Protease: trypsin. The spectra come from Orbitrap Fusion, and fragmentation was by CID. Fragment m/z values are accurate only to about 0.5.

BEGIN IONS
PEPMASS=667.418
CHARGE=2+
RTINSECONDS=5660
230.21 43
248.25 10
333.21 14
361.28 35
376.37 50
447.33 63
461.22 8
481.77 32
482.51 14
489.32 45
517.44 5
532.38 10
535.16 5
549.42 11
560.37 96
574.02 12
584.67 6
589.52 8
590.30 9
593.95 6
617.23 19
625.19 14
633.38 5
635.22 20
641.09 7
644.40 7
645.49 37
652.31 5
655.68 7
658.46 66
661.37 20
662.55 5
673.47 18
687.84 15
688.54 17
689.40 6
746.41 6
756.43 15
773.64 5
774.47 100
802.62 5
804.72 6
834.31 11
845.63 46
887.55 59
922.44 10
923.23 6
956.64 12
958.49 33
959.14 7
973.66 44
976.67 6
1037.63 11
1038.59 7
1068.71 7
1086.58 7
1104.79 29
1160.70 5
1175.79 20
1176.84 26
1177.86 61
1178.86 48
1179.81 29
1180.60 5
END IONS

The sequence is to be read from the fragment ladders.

With m/z 667.418 and charge 2+, the precursor has a neutral mass of 1332.821 Da.

y series, C-terminal end first, starting from the mass of water plus a proton (19.018):
y1 376.37: +357.35 = K(+229.16)
y2 447.33: +70.96 = A
y4 673.47: +226.14 = a gap (could be E + P, or L/I + L/I, in either order)
y6 845.63: +172.16 = a gap (could be A + T, or D + G, in either order)
y7 973.66: +128.03 = Q
MH+ exceeds the last y ion by 360.17, corresponding to M with the terminal +229.16

The b ladder begins at 1.007 (a proton) and is read from the N-terminus:
b1 361.28: +360.27 = M with the terminal +229.16
b2 489.32: +128.04 = Q
b4 661.37: +172.05 = a gap (could be A + T, or D + G, in either order)
b6 887.55: +226.18 = a gap (could be E + P, or L/I + L/I, in either order)
b7 958.49: +70.94 = A
Step from the final b ion to the whole peptide (MH+ - H2O): 357.33 = K(+229.16)

Sequence with mass gaps: [+229.1629]-MQ(172.05 Da)(226.18 Da)AK[+229.1629].

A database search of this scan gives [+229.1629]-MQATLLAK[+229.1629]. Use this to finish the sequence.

172.05 Da is AT, whose residues add up to 172.085.
226.18 Da is LL, whose residues add up to 226.168.
The peptide's calculated mass is 1332.820 Da.

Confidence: 0.99
Fragment assignments:
376.37 y1
447.33 y2
673.47 y4
845.63 y6
973.66 y7
361.28 b1
489.32 b2
661.37 b4
887.55 b6
958.49 b7
956.64 y7-NH3
644.40 b4-NH3
756.43 b5-H2O
333.21 a1
461.22 a2
532.38 a3
633.38 a4
746.41 a5
560.37 b3 or y3
774.47 y5 or b5
658.46 p-H2O++
662.55 b4 M+1